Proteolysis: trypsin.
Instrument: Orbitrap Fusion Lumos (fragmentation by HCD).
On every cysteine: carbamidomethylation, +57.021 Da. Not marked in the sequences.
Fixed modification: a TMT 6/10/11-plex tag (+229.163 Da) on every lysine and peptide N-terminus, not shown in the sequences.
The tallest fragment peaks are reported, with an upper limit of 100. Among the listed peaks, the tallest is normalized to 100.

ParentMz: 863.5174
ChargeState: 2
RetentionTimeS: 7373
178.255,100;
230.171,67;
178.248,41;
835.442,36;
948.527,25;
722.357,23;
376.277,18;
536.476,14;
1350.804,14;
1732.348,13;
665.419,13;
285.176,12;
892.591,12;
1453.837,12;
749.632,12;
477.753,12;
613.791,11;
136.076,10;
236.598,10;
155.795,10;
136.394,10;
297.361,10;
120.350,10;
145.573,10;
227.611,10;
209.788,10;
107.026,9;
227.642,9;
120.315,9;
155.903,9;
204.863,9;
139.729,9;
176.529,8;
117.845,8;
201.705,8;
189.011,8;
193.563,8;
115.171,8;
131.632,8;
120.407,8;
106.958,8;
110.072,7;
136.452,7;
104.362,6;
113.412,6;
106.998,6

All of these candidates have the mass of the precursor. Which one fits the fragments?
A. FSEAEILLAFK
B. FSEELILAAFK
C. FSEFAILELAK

Pick B, FSEELILAAFK.

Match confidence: almost certain, 99%
Explained peaks: 376.277 is y1, 665.419 is y4, 722.357 is b4, 835.442 is b5, 948.527 is b6, 230.171 is whole tag